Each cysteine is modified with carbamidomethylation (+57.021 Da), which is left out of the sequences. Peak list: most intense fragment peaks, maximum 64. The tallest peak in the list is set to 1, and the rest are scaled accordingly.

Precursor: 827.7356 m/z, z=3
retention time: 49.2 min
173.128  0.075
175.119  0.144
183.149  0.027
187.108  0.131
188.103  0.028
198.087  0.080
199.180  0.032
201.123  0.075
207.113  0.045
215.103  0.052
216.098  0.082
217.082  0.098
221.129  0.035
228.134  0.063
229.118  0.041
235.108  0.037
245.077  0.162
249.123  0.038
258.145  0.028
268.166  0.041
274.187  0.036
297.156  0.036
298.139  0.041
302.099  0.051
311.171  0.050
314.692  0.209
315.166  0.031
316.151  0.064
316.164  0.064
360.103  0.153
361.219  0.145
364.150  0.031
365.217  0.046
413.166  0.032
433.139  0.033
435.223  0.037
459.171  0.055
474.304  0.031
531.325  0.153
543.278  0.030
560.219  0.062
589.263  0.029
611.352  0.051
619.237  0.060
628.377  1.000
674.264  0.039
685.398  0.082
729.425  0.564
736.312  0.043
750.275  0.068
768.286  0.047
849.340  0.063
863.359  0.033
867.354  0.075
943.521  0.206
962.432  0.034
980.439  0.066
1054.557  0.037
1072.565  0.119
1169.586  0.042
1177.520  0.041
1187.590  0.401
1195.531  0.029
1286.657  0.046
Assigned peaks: y1+ +R (175.119), y2+ +V (274.187), y3+ +S (361.219), y4+ +I (474.304), y5+ +G (531.325), y6+ +P (628.377), y6++ (314.692), y7+ +T (729.425), y7++ (365.217), y9+ +DV (943.521), y10+ +E (1072.565), y11+ +D (1187.590), y12+ +V (1286.657), b2+ +VS (187.108), b4+ +FT (435.223), b7+ +DEG (736.312), b8+ +M (867.354), b9+ +I (980.439), b11+ +NT (1195.531), y6-NH3+ (611.352), y10-H2O+ (1054.557), y11-H2O+ (1169.586), b3-H2O+ (316.164), b8-H2O+ (849.340), b9-H2O+ (962.432), b11-H2O+ (1177.520), int. TV-CO (173.128), int. NT-CO (188.103), int. NT-H2O (198.087), int. TV (201.123), int. SF-CO (207.113), int. VD (215.103), int. NT (216.098), int. TD (217.082), int. FT-CO (221.129), int. IN (228.134), int. SF (235.108), int. DE (245.077), int. FT (249.123), int. GIS (258.145), int. PGI (268.166), int. NTV-H2O (297.156), int. TVD-H2O (298.139), int. DEG (302.099), int. NTV (315.166), int. TVD (316.151), int. DED (360.103), int. FTD (364.150), int. DEGM (433.139), int. VDED (459.171)
Best hit: VSFTDEGMINTVDEDVTPGISVR
Assignment confidence: very high
Calculated mass: 2480.1741 Da | Precursor error: +4.4 ppm | Matched intensity: 89% | Observed mass: 2480.185 Da | Order not shown by the fragments: V1-S2, F3-T4, D5-G7, N10-T11, D15-V16

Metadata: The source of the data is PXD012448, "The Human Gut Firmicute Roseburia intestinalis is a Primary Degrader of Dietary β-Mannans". Taxon: Roseburia intestinalis L1-82. The study asks how the gut Firmicute Roseburia intestinalis degrades dietary β-mannans. Cultures grown on YCFA with glucose or acetylated galactoglucomannan (AcGGM) as sole carbon source were compared by label-free proteomics of gel-fractionated proteins. Mid-exponential cultures; bead-beating lysis, TCA precipitation, SDS-PAGE cut into five slices, in-gel tryptic digestion, C18 ZipTip desalting; nanoLC-MS/MS on Q Exactive; MaxQuant label-free quantification. Sample conditions: strain: L1-82; genome: PRJNA30005; medium: YCFA with 0.5% acetylated galactoglucomannan; time: mid-exponential phase. The proteins underwent trypsin digestion. Fragmentation by HCD; spectra measured on Q Exactive.